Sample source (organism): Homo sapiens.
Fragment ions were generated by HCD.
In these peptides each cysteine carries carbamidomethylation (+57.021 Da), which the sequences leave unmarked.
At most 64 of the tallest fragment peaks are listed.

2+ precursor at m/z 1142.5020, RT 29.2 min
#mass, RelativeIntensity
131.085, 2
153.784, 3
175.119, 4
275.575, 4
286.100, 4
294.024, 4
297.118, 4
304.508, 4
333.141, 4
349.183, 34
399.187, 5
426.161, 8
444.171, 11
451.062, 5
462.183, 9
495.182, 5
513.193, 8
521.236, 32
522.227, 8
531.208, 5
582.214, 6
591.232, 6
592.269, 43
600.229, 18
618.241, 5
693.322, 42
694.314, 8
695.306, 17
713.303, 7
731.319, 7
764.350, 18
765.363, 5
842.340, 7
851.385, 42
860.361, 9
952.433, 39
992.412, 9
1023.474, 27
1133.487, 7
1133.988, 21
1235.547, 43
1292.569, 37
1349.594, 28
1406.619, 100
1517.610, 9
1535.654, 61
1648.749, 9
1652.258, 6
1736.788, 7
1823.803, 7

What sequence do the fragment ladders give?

For the precursor at m/z 1142.5020 in charge state 2+, the neutral mass is 2282.989 Da.

y ladder (C-terminus first), start = water + proton (19.018):
y1 175.119: +156.101 = R
y3 349.183: +174.064 = a gap consistent with S + S
y5 521.236: +172.053 = a gap (could be D + G, in either order)
y6 592.269: +71.033 = A
y7 693.322: +101.053 = T
y8 764.350: +71.028 = A
y9 851.385: +87.035 = S
y10 952.433: +101.048 = T
y11 1023.474: +71.041 = A
y13 1235.547: +212.073 = a gap (could be D + P, in either order)
y14 1292.569: +57.022 = G
y15 1349.594: +57.025 = G
y16 1406.619: +57.025 = G
y17 1535.654: +129.035 = E
y18 1648.749: +113.095 = L/I
Delta mass, final y ion to intact peptide (MH+): 635.25 = a gap that this step does not resolve

Series: b; read from: N-terminus; start: a proton (1.007):
b? 333.141: +332.134 = a gap that this step does not resolve
b? 462.183: +129.042 = E
b? 992.412: +530.229 = a gap that this step does not resolve

b 462.183 plus y 1648.749 differs from the neutral mass plus two protons by 174.07 = a gap consistent with S + S

So far the sequence reads (332.134 Da)E(174.07 Da)LEGGG(212.073 Da)ATSATA(172.053 Da)(174.064 Da)R, with masses in place of the unread parts. L is written for L/I.

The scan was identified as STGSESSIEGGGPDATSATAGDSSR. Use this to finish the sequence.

332.134 Da is STGS, whose residues add up to 332.133.
174.07 Da is SS, whose residues add up to 174.064.
212.073 Da is PD, whose residues add up to 212.080.
172.053 Da is GD, whose residues add up to 172.048.
174.064 Da is SS, whose residues add up to 174.064.
Peptide mass: 2282.973 Da (calculated).

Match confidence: confident, 99%
Interpreted peaks:
- y16+, 1406.619
- y17+, 1535.654
- y13+, 1235.547
- y6+, 592.269
- y7+, 693.322
- y9+, 851.385
- y10+, 952.433
- y14+, 1292.569
- y3+, 349.183
- y5+, 521.236
- y15+, 1349.594
- y11+, 1023.474
- parent-NH3++, 1133.988
- y8+, 764.350
- y16-NH3++, 695.306
- b5-H2O+, 444.171
- b5+, 462.183
- b9-H2O+, 860.361
- y18+, 1648.749
- b11+, 992.412
- parent-H2O++, 1133.487
- b8-H2O+, 731.319
- b7-H2O+, 618.241
- b6-H2O+, 531.208
- b4+, 333.141
- y1+, 175.119